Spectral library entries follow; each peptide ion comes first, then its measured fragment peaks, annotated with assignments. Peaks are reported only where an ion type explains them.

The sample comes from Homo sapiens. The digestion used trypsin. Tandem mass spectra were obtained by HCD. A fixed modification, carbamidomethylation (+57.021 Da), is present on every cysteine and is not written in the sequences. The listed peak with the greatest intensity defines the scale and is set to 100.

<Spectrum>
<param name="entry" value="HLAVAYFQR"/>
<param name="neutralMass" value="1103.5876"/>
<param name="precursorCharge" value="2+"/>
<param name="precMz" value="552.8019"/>
<ms2>
<ion mz="110.072" intensity="64" ion="immonium H"/>
<ion mz="120.082" intensity="7" ion="immonium F"/>
<ion mz="136.076" intensity="9" ion="immonium Y"/>
<ion mz="158.093" intensity="2" ion="y1-NH3"/>
<ion mz="171.113" intensity="1" ion="AV internal"/>
<ion mz="175.119" intensity="11" ion="y1"/>
<ion mz="185.130" intensity="1" ion="LA internal"/>
<ion mz="223.156" intensity="66" ion="a2"/>
<ion mz="242.150" intensity="2" ion="AVA internal"/>
<ion mz="251.151" intensity="73" ion="b2"/>
<ion mz="276.135" intensity="4" ion="FQ internal"/>
<ion mz="286.151" intensity="3" ion="y2-NH3"/>
<ion mz="304.177" intensity="27" ion="b3-H2O"/>
<ion mz="311.140" intensity="1" ion="YF internal"/>
<ion mz="322.188" intensity="6" ion="b3"/>
<ion mz="393.261" intensity="2" ion="a4"/>
<ion mz="405.216" intensity="1" ion="AVAY internal"/>
<ion mz="421.255" intensity="2" ion="b4"/>
<ion mz="433.220" intensity="6" ion="y3-NH3"/>
<ion mz="450.248" intensity="2" ion="y3"/>
<ion mz="492.296" intensity="2" ion="b5"/>
<ion mz="543.800" intensity="3" ion="prec-H2O²⁺"/>
<ion mz="596.289" intensity="2" ion="y4-NH3"/>
<ion mz="613.311" intensity="6" ion="y4"/>
<ion mz="684.347" intensity="22" ion="y5"/>
<ion mz="783.419" intensity="22" ion="y6"/>
<ion mz="837.432" intensity="2" ion="y7-NH3"/>
<ion mz="854.454" intensity="100" ion="y7"/>
<ion mz="967.539" intensity="38" ion="y8"/>
</ms2>
</Spectrum>
Match probability: 0.99

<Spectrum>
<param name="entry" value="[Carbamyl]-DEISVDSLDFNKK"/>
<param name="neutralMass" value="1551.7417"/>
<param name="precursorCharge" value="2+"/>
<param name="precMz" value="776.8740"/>
<ms2>
<ion mz="120.080" intensity="37" ion="immonium F"/>
<ion mz="129.102" intensity="41" ion="y1-H2O"/>
<ion mz="130.086" intensity="18" ion="y1-NH3"/>
<ion mz="131.045" intensity="12" ion="a1"/>
<ion mz="147.112" intensity="37" ion="y1"/>
<ion mz="159.039" intensity="46" ion="b1"/>
<ion mz="270.071" intensity="14" ion="b2-H2O"/>
<ion mz="288.081" intensity="100" ion="b2"/>
<ion mz="373.170" intensity="19" ion="a3"/>
<ion mz="389.250" intensity="15" ion="y3"/>
<ion mz="401.164" intensity="28" ion="b3"/>
<ion mz="470.184" intensity="33" ion="b4-H2O"/>
<ion mz="488.200" intensity="13" ion="b4"/>
<ion mz="536.318" intensity="18" ion="y4"/>
<ion mz="569.250" intensity="10" ion="b5-H2O"/>
<ion mz="576.795" intensity="12" ion="y10²⁺"/>
<ion mz="651.343" intensity="19" ion="y5"/>
<ion mz="764.419" intensity="12" ion="y6"/>
<ion mz="851.457" intensity="28" ion="y7"/>
<ion mz="949.464" intensity="13" ion="y8-NH3"/>
<ion mz="966.484" intensity="63" ion="y8"/>
<ion mz="1065.550" intensity="29" ion="y9"/>
<ion mz="1134.569" intensity="14" ion="y10-H2O"/>
<ion mz="1152.583" intensity="91" ion="y10"/>
</ms2>
</Spectrum>
Match probability: 0.99

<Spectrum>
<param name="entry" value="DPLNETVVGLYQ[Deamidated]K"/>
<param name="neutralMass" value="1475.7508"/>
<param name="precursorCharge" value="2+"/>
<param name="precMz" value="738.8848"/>
<ms2>
<ion mz="129.102" intensity="15" ion="y1-H2O"/>
<ion mz="130.086" intensity="9" ion="y1-NH3"/>
<ion mz="136.076" intensity="26" ion="immonium Y"/>
<ion mz="147.113" intensity="24" ion="y1"/>
<ion mz="183.149" intensity="28" ion="PL-CO internal"/>
<ion mz="185.092" intensity="87" ion="a2"/>
<ion mz="211.144" intensity="11" ion="PL internal"/>
<ion mz="213.087" intensity="100" ion="b2"/>
<ion mz="226.083" intensity="7" ion="NE-H2O internal"/>
<ion mz="244.093" intensity="14" ion="NE internal"/>
<ion mz="258.145" intensity="24" ion="y2-H2O"/>
<ion mz="270.181" intensity="8" ion="VGL internal"/>
<ion mz="276.156" intensity="23" ion="y2"/>
<ion mz="293.114" intensity="11" ion="YQ[Deamidated] internal"/>
<ion mz="308.161" intensity="27" ion="b3-H2O"/>
<ion mz="325.187" intensity="18" ion="PLN internal"/>
<ion mz="326.171" intensity="35" ion="b3"/>
<ion mz="327.131" intensity="15" ion="NET-H2O internal"/>
<ion mz="334.176" intensity="10" ion="GLY internal"/>
<ion mz="345.141" intensity="14" ion="NET internal"/>
<ion mz="423.187" intensity="18" ion="b4-NH3"/>
<ion mz="439.218" intensity="44" ion="y3"/>
<ion mz="440.213" intensity="19" ion="b4"/>
<ion mz="444.210" intensity="10" ion="NETV internal"/>
<ion mz="454.231" intensity="13" ion="PLNE internal"/>
<ion mz="534.294" intensity="7" ion="y4-H2O"/>
<ion mz="552.231" intensity="10" ion="b5-NH3"/>
<ion mz="552.303" intensity="15" ion="y4"/>
<ion mz="569.257" intensity="9" ion="b5"/>
<ion mz="609.323" intensity="59" ion="y5"/>
<ion mz="652.300" intensity="7" ion="b6-H2O"/>
<ion mz="670.305" intensity="8" ion="b6"/>
<ion mz="708.393" intensity="57" ion="y6"/>
<ion mz="807.463" intensity="15" ion="y7"/>
<ion mz="908.507" intensity="26" ion="y8"/>
<ion mz="1037.554" intensity="26" ion="y9"/>
<ion mz="1134.571" intensity="7" ion="y10-NH3"/>
<ion mz="1151.593" intensity="36" ion="y10"/>
<ion mz="1264.684" intensity="12" ion="y11"/>
</ms2>
</Spectrum>
Match probability: 0.99

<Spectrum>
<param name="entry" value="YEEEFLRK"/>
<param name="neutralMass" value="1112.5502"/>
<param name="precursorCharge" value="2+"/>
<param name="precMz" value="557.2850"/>
<ms2>
<ion mz="120.082" intensity="3" ion="immonium F"/>
<ion mz="129.103" intensity="2" ion="y1-H2O"/>
<ion mz="130.087" intensity="2" ion="y1-NH3"/>
<ion mz="136.076" intensity="100" ion="immonium Y"/>
<ion mz="147.114" intensity="6" ion="y1"/>
<ion mz="231.099" intensity="2" ion="EE-CO internal"/>
<ion mz="241.083" intensity="6" ion="EE-H2O internal"/>
<ion mz="259.094" intensity="6" ion="EE internal"/>
<ion mz="265.119" intensity="82" ion="a2"/>
<ion mz="277.118" intensity="2" ion="EF internal"/>
<ion mz="286.189" intensity="2" ion="y2-NH3"/>
<ion mz="293.114" intensity="41" ion="b2"/>
<ion mz="303.214" intensity="7" ion="y2"/>
<ion mz="402.227" intensity="15" ion="y6-H2O²⁺"/>
<ion mz="411.231" intensity="7" ion="y6²⁺"/>
<ion mz="416.300" intensity="12" ion="y3"/>
<ion mz="422.156" intensity="7" ion="b3"/>
<ion mz="466.744" intensity="12" ion="y7-H2O²⁺"/>
<ion mz="475.752" intensity="11" ion="y7²⁺"/>
<ion mz="546.307" intensity="1" ion="EFLR internal"/>
<ion mz="548.776" intensity="5" ion="prec-NH3²⁺"/>
<ion mz="563.369" intensity="26" ion="y4"/>
<ion mz="692.412" intensity="33" ion="y5"/>
<ion mz="821.453" intensity="97" ion="y6"/>
<ion mz="932.493" intensity="7" ion="y7-H2O"/>
<ion mz="950.499" intensity="36" ion="y7"/>
<ion mz="967.451" intensity="2" ion="b7"/>
</ms2>
</Spectrum>
Match probability: 0.99